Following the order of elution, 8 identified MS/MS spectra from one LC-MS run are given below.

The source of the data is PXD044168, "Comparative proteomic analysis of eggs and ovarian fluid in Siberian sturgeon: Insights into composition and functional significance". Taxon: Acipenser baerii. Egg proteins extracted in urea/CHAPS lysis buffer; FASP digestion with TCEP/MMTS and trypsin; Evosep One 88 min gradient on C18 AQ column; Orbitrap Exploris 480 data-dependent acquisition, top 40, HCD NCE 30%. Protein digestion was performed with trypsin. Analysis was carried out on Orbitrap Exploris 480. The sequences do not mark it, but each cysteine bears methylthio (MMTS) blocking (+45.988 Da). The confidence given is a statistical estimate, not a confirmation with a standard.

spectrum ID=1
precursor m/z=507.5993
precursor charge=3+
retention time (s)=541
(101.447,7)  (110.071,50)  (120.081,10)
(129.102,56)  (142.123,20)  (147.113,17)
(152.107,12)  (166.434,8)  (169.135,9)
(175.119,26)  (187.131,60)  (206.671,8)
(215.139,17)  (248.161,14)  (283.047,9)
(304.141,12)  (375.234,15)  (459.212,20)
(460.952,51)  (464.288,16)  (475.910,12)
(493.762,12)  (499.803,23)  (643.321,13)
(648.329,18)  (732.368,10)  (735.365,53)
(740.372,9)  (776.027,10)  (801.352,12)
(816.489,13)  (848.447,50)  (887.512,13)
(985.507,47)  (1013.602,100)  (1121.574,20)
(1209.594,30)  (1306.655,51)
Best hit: LTPSHHLSSADVTR
Estimated confidence: 99%
Chemical formula: C64H105N21O22
Monoisotopic mass: 1519.7743 Da
Mass error: +1.2 ppm
Intensity explained: 40%
What each peak is: 175.119 is y1; 375.234 is y3; 648.329 is y6; 735.365 is y7; 848.447 is y8; 985.507 is y9; 1209.594 is y11; 1306.655 is y12; 215.139 is b2; 459.212 is internal PSHH; 110.071 is immonium H

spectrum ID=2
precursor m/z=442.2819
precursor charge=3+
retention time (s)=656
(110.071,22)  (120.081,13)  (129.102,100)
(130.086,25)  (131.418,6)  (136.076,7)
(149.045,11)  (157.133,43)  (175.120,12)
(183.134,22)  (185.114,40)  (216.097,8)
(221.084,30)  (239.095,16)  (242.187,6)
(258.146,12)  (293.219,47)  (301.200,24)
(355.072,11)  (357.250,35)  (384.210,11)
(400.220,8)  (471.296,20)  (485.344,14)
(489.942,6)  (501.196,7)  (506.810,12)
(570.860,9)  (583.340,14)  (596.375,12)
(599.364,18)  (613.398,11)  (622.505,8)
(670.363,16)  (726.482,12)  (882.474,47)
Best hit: KALASQLQKPIK
Estimated confidence: 99%
Chemical formula: C60H109N17O16
Monoisotopic mass: 1323.8238 Da
Mass error: +0.0 ppm
Intensity explained: 35%
What each peak is: 357.250 is y3; 485.344 is y4; 613.398 is y5; 726.482 is y6; 506.810 is y9^2+; 471.296 is b5; 129.102 is y1-18; 130.086 is y1-17; 242.187 is y2-18; 596.375 is y5-17

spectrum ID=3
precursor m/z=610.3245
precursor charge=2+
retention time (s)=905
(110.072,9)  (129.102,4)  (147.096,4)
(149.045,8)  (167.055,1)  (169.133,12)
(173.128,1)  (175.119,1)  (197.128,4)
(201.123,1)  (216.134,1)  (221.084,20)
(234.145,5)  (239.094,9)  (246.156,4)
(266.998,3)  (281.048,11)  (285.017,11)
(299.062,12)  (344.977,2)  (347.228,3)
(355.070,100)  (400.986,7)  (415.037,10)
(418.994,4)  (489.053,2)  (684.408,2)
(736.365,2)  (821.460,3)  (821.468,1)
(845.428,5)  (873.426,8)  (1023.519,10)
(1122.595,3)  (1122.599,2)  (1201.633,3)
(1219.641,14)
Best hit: PVSDHSLHLSK
Estimated confidence: 99%
Chemical formula: C53H86N16O17
Monoisotopic mass: 1218.6357 Da
Mass error: -1.0 ppm
Intensity explained: 29%
What each peak is: 234.145 is y2; 347.228 is y3; 684.408 is y6; 821.460 is y7; 1023.519 is y9; 1122.595 is y10; 197.128 is b2; 736.365 is b7; 873.426 is b8; 129.102 is y1-18; 216.134 is y2-18; 169.133 is a2; 845.428 is a8; 1219.641 is prec; 110.072 is immonium H

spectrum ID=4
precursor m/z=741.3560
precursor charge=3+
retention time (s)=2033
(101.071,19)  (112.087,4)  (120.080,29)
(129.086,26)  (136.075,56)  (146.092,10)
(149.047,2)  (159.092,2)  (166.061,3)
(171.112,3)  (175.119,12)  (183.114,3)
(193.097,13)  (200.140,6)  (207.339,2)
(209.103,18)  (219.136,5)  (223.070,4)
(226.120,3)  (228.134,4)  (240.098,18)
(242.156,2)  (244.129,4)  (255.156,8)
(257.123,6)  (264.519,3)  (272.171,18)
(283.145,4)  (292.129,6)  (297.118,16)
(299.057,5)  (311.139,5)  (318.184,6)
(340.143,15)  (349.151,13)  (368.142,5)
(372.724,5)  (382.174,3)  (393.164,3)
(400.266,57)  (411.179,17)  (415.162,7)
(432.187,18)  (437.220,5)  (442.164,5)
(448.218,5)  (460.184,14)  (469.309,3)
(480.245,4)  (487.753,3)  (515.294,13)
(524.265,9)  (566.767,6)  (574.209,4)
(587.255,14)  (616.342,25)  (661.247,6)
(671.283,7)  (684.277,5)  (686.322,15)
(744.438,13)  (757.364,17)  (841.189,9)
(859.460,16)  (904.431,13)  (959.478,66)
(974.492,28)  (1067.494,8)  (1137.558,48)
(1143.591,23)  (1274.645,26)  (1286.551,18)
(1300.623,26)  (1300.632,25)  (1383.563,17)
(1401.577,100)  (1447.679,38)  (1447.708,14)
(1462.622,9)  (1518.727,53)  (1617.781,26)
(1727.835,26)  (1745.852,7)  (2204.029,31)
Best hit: QQGYQVAFYYDDKTN(deam)KPR
Estimated confidence: 99%
Chemical formula: C100H144N26O32
Monoisotopic mass: 2221.0440 Da
Mass error: +1.0 ppm
Intensity explained: 56%
What each peak is: 175.119 is y1; 272.171 is y2; 400.266 is y3; 515.294 is y4; 616.342 is y5; 744.438 is y6; 372.724 is y6^2+; 859.460 is y7; 974.492 is y8; 487.753 is y8^2+; 1137.558 is y9; 1300.623 is y10; 1447.679 is y11; 1518.727 is y12; 1617.781 is y13; 1745.852 is y14; 257.123 is b2; 1727.835 is y14-18; 240.098 is b2-17; 297.118 is b3-17; 460.184 is b4-17; 587.255 is b5-18; 686.322 is b6-18; 757.364 is b7-18; 904.431 is b8-18; 1067.494 is b9-18; 101.071 is a1; 171.112 is internal VA; 200.140 is internal QV-28; 228.134 is internal QV; 244.129 is internal DK; 283.145 is internal FY-28; 292.129 is internal YQ; 311.139 is internal FY; 318.184 is internal VAF; 349.151 is internal QGY; 382.174 is internal AFY; 442.164 is internal YYD; 448.218 is internal GYQV; 112.087 is immonium R-17; 120.080 is immonium F; 136.075 is immonium Y

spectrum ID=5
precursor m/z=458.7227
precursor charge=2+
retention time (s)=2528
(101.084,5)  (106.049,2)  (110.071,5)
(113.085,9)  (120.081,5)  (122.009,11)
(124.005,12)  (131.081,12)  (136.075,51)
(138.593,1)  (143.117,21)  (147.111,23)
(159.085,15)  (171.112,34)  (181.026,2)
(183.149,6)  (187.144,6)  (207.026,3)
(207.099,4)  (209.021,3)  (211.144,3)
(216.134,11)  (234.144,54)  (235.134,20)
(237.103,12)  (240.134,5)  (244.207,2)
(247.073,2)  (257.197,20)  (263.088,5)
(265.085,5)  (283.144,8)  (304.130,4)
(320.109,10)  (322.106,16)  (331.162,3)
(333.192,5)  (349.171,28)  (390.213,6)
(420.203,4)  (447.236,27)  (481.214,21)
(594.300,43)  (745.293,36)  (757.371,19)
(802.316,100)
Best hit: GTYFGGWK as its M+1 isotope
Estimated confidence: 99%
Chemical formula: C45H58N10O11
Monoisotopic mass: 914.4287 Da
Intensity explained: 28%
What each peak is: 147.111 is y1; 333.192 is y2; 390.213 is y3; 447.236 is y4; 594.300 is y5; 757.371 is y6; 304.130 is b3-18; 131.081 is a2; 120.081 is immonium F; 136.075 is immonium Y

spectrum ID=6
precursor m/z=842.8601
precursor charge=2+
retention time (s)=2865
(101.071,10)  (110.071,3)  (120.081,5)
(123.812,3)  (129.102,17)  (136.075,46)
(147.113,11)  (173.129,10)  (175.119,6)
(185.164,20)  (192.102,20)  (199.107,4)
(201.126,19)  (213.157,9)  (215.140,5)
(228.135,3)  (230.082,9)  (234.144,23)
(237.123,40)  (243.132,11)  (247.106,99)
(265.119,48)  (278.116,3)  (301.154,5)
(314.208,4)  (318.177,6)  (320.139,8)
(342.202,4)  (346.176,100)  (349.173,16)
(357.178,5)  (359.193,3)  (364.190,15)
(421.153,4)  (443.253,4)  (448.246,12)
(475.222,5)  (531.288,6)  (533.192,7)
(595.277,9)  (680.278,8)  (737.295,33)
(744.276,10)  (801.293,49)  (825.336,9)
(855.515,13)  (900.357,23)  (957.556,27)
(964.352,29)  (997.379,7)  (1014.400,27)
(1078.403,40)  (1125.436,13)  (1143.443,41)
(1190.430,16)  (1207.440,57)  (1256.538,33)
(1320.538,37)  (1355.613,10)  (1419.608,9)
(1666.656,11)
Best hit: YTVIENYGCM(ox)VDSK as its M+1 isotope
Estimated confidence: 99%
Chemical formula: C71H110N16O25S3
Monoisotopic mass: 1682.6990 Da
Intensity explained: 78%
What each peak is: 147.113 is y1; 234.144 is y2; 349.173 is y3; 448.246 is y4; 595.277 is y5; 744.276 is y6; 801.293 is y7; 964.352 is y8; 1078.403 is y9; 1207.440 is y10; 1320.538 is y11; 1419.608 is y12; 265.119 is b2; 364.190 is b3; 129.102 is y1-18; 680.278 is y6-64; 737.295 is y7-64; 900.357 is y8-64; 1014.400 is y9-64; 1143.443 is y10-64; 1190.430 is y10-17; 1256.538 is y11-64; 247.106 is b2-18; 346.176 is b3-18; 237.123 is a2; 215.140 is internal IE-28; 243.132 is internal IE; 278.116 is internal NY; 314.208 is internal TVI; 342.202 is internal VIE; 357.178 is internal IEN; 443.253 is internal TVIE; 136.075 is immonium Y

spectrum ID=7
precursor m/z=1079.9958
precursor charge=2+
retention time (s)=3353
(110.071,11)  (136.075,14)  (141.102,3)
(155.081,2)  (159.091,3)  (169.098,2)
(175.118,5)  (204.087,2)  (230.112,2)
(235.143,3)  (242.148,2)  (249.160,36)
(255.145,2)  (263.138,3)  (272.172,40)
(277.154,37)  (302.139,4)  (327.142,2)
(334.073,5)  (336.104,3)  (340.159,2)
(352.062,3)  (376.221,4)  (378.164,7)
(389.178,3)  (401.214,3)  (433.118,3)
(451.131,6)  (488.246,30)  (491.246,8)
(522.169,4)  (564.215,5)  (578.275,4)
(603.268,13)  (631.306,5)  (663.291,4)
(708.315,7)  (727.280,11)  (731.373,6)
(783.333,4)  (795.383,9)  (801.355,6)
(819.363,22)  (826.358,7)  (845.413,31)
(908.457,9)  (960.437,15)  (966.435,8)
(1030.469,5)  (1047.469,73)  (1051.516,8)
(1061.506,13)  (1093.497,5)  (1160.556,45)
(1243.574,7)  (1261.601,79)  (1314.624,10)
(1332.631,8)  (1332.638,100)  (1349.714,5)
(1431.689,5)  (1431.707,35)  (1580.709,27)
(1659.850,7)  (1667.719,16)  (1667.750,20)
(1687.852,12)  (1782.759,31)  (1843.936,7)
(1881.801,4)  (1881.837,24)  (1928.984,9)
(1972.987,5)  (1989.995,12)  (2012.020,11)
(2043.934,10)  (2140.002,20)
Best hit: LYVDSCVATLSN(deam)NKDSEPR as its M+1 isotope
Estimated confidence: 90%
Chemical formula: C89H144N24O34S2
Monoisotopic mass: 2156.9718 Da
Intensity explained: 73%
What each peak is: 175.118 is y1; 272.172 is y2; 401.214 is y3; 488.246 is y4; 603.268 is y5; 731.373 is y6; 845.413 is y7; 960.437 is y8; 1047.469 is y9; 1160.556 is y10; 1261.601 is y11; 631.306 is y11^2+; 1332.638 is y12; 1431.707 is y13; 1580.709 is y14; 1667.750 is y15; 1782.759 is y16; 1881.837 is y17; 277.154 is b2; 376.221 is b3; 491.246 is b4; 578.275 is b5; 727.280 is b6; 826.358 is b7; 255.145 is y2-17; 1243.574 is y11-18; 1314.624 is y12-18; 1093.497 is b10-18; 249.160 is a2; 235.143 is internal YV-28; 263.138 is internal YV; 336.104 is internal SCV; 352.062 is internal DSC; 378.164 is internal YVD; 451.131 is internal VDSC; 136.075 is immonium Y

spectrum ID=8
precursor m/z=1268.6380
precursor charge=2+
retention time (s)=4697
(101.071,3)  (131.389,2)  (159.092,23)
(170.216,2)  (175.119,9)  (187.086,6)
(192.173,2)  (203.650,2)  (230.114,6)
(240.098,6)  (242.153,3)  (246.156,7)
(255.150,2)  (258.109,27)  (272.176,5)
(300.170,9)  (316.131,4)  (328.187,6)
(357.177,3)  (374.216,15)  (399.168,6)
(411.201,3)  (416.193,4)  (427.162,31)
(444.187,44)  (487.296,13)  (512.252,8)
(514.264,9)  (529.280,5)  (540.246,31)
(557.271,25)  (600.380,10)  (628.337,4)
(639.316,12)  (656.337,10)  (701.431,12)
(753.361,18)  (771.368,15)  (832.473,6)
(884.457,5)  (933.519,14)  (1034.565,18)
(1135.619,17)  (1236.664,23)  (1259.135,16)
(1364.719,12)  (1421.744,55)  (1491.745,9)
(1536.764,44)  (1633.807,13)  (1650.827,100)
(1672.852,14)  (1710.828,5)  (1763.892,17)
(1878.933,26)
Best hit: QEWLVDINN(deam)GQTTTTMTLLQAR as its M+2 isotope
Estimated confidence: 90%
Chemical formula: C108H176N30O38S
Monoisotopic mass: 2533.2483 Da
Intensity explained: 91%
What each peak is: 175.119 is y1; 246.156 is y2; 374.216 is y3; 487.296 is y4; 600.380 is y5; 701.431 is y6; 832.473 is y7; 933.519 is y8; 1034.565 is y9; 1135.619 is y10; 1236.664 is y11; 1364.719 is y12; 1421.744 is y13; 1536.764 is y14; 1650.827 is y15; 1763.892 is y16; 1878.933 is y17; 258.109 is b2; 444.187 is b3; 557.271 is b4; 656.337 is b5; 771.368 is b6; 884.457 is b7; 1633.807 is y15-17; 240.098 is b2-18; 427.162 is b3-17; 540.246 is b4-17; 639.316 is b5-17; 753.361 is b6-18; 101.071 is a1; 230.114 is a2; 416.193 is a3; 529.280 is a4; 1259.135 is prec-17^2+; 272.176 is internal WL-28; 300.170 is internal WL; 316.131 is internal EW; 328.187 is internal LVD; 514.264 is internal WLVD; 159.092 is immonium W